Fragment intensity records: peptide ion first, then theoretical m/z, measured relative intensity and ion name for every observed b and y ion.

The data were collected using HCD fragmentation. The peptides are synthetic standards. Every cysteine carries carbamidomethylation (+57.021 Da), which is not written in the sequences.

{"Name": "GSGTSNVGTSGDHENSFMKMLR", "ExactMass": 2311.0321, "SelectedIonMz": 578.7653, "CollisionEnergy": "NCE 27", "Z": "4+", "x": [145.061, 175.119, 202.082, 303.130, 431.546, 517.906, 547.338, 551.589, 570.596, 603.619, 641.633, 646.816, 670.644, 678.379, 704.326, 704.329, 723.333, 732.840, 776.356, 826.880, 855.390, 904.925, 961.946, 1005.462], "I": [13, 6, 13, 8, 9, 4, 4, 9, 70, 21, 8, 8, 23, 6, 13, 13, 12, 11, 21, 11, 100, 18, 6, 4], "assignment": ["b2", "y1", "b3", "b4", "y10^3", "y13^3", "y4", "y14^3", "y15^3", "y16^3", "y17^3", "y10^2", "y18^3", "y5", "y19^3", "y11^2", "y20^3", "y12^2", "y13^2", "y14^2", "y15^2", "y16^2", "y17^2", "y18^2"]}

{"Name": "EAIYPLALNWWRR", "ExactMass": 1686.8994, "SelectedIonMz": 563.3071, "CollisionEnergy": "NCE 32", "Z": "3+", "x": [175.119, 201.087, 314.171, 465.756, 501.275, 557.817, 606.343, 687.875, 744.417, 779.936, 985.535, 1001.543], "I": [5, 8, 3, 1, 9, 10, 100, 37, 15, 2, 1, 1], "assignment": ["y1", "b2", "b3", "y6^2", "y7^2", "y8^2", "y9^2", "y10^2", "y11^2", "y12^2", "b9", "y7"]}

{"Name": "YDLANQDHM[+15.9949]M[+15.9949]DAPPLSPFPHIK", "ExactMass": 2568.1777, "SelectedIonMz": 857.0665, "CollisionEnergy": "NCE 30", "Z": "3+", "x": [147.113, 260.197, 279.098, 392.182, 397.256, 494.309, 518.303, 566.829, 683.756, 738.430, 825.462, 938.546, 1035.599, 1053.990, 1089.509, 1132.651, 1203.688, 1437.541], "I": [5, 3, 24, 11, 4, 14, 11, 100, 17, 20, 27, 6, 49, 6, 7, 52, 5, 19], "assignment": ["y1", "y2", "b2", "b3", "y3", "y4", "y9^2", "y10^2", "b11^2", "y6", "y7", "y8", "y9", "y18^2", "y19^2", "y10", "y11", "b12"]}

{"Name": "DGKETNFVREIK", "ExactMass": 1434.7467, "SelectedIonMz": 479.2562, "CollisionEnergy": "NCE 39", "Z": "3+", "x": [147.113, 260.197, 301.151, 430.193, 503.788, 524.265, 531.241, 545.341, 568.309, 588.786, 644.409, 791.477, 905.520, 1006.568], "I": [100, 25, 2, 5, 6, 3, 4, 13, 9, 5, 12, 7, 5, 5], "assignment": ["y1", "y2", "b3", "b4", "y8^2", "b9^2", "b5", "y4", "y9^2", "b10^2", "y5", "y6", "y7", "y8"]}

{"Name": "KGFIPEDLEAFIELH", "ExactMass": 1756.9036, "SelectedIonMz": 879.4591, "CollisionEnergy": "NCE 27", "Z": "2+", "x": [156.077, 186.124, 269.161, 333.192, 398.203, 446.276, 511.287, 515.266, 543.329, 550.785, 624.319, 656.825, 658.356, 672.372, 680.861, 713.367, 729.393, 745.382, 787.398, 801.924, 858.436, 900.483, 971.520, 1029.525, 1086.547, 1100.562, 1215.589, 1247.631, 1312.642, 1360.715, 1425.726, 1489.757, 1602.841], "I": [95, 4, 40, 10, 19, 100, 9, 2, 2, 7, 13, 12, 7, 4, 9, 3, 9, 9, 10, 2, 5, 4, 8, 7, 4, 12, 2, 12, 56, 6, 1, 3, 1], "assignment": ["y1", "b2", "y2", "b3", "y3", "b4", "y4", "b9^2", "b5", "b10^2", "b11^2", "y11^2", "y5", "b6", "b12^2", "y12^2", "y6", "b13^2", "b7", "b14^2", "y7", "b8", "y8", "b9", "y9", "b10", "y10", "b11", "y11", "b12", "y12", "b13", "b14"]}

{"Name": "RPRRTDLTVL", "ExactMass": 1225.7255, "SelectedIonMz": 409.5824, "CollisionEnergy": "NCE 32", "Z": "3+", "x": [132.102, 231.170, 254.161, 283.685, 334.209, 391.723, 409.243, 448.265, 498.789, 548.323], "I": [96, 16, 6, 16, 7, 100, 3, 32, 47, 30], "assignment": ["y1", "y2", "b2", "b4^2", "b5^2", "b6^2", "y7^2", "b7^2", "b8^2", "b9^2"]}

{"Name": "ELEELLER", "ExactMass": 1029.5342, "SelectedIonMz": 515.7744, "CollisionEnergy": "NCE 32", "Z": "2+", "x": [175.119, 243.134, 265.668, 304.162, 330.190, 372.177, 417.246, 451.253, 501.219, 530.330, 614.303, 659.372, 788.415, 901.499], "I": [34, 26, 4, 56, 1, 10, 89, 1, 2, 84, 1, 83, 100, 4], "assignment": ["y1", "b2", "y4^2", "y2", "y5^2", "b3", "y3", "y7^2", "b4", "y4", "b5", "y5", "y6", "y7"]}